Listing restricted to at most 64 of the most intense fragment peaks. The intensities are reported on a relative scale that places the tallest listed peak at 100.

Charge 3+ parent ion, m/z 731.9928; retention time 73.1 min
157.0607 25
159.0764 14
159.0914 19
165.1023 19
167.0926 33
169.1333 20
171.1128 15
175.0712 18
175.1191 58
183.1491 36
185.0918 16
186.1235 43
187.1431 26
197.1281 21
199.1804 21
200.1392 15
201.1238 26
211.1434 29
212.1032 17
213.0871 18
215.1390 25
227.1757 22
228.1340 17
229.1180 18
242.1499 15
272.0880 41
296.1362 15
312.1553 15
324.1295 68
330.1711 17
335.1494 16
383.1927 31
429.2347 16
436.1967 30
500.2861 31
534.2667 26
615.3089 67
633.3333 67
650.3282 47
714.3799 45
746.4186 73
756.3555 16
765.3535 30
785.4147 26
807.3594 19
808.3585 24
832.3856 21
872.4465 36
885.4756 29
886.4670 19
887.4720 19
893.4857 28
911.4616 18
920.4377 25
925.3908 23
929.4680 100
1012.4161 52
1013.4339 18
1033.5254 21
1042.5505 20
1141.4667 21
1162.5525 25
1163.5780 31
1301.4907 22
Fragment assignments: {"y(1) +R": 175.1191, "y(2) +C[Carbamidomethyl]": 335.1494, "y(3) +T": 436.1967, "y(5) +TL": 650.3282, "y(6) +D": 765.3535, "y(7) +C[Carbamidomethyl]": 925.3908, "y(8) +S": 1012.4161, "y(9) +E": 1141.4667, "y(10) +C[Carbamidomethyl]": 1301.4907, "b(2) +[Carbamidomethyl]-HE": 324.1295, "b(4) +PL": 534.2667, "b(5) +V": 633.3333, "b(6) +L": 746.4186, "b(7) +F": 893.4857, "a(1)": 167.0926, "a(2)": 296.1362}
Top candidate: [Carbamidomethyl]-HEPLVLFC[Carbamidomethyl]ESC[Carbamidomethyl]DTLTC[Carbamidomethyl]R
P(correct): 40%
Also possible: H[Carbamidomethyl]EPLVLFC[Carbamidomethyl]ESC[Carbamidomethyl]DTLTC[Carbamidomethyl]R, probability 30%
Positional isomers that this scan does not fully resolve.
Measured neutral mass: 2192.957 Da

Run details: Biological source: Homo sapiens. Experimental condition: strain: UM-UC-3; material: cultured cells; genotype: empty vector control; health: urothelial carcinoma; medium: DMEM GlutaMAX with 10% fetal calf serum. For digestion, trypsin was used. The mass spectrometer used was Q Exactive, with HCD as the fragmentation method.